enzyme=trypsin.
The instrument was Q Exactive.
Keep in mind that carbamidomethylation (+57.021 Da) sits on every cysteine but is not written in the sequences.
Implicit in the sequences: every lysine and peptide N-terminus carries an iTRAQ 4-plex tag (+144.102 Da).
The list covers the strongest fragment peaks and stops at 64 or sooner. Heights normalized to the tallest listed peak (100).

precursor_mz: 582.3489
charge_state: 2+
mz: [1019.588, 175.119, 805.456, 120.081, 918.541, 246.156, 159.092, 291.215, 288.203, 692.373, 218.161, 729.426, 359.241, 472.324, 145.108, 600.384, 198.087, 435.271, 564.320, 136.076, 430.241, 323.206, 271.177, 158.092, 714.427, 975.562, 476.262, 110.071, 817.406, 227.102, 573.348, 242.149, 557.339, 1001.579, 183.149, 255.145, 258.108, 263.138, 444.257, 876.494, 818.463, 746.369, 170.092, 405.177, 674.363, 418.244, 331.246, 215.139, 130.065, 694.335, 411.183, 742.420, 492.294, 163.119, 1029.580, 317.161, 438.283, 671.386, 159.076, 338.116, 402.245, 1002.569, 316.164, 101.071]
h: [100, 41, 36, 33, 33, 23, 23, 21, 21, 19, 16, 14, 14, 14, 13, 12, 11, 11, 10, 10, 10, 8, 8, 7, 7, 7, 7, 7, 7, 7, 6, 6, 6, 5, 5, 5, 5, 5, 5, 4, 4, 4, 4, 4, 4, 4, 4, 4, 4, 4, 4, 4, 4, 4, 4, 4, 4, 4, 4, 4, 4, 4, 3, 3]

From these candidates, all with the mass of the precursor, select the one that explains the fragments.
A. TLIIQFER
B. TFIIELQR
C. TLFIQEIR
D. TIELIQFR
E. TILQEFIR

Option E. Compare the matched b and y ions: 7 for A, 3 for B, 7 for C, 5 for D and 12 for E.

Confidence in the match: near certain
Assigned peaks: immonium Q 101.07, immonium F 120.08, cleaved tag 145.11, y1-NH3+ 158.09, y1+ 175.12, a1+ 218.16, internal-LQ 242.15, b1+ 246.16, internal-QE 258.11, y2-NH3+ 271.18, y2+ 288.20, a2+ 331.25, b2+ 359.24, internal-QEF 405.18, y3-NH3+ 418.24, y3+ 435.27, b3+ 472.32, parent-H2O++ 573.35, b4+ 600.38, y5-H2O+ 674.36, y5+ 692.37, b5+ 729.43, y6+ 805.46, b6+ 876.49, y7+ 918.54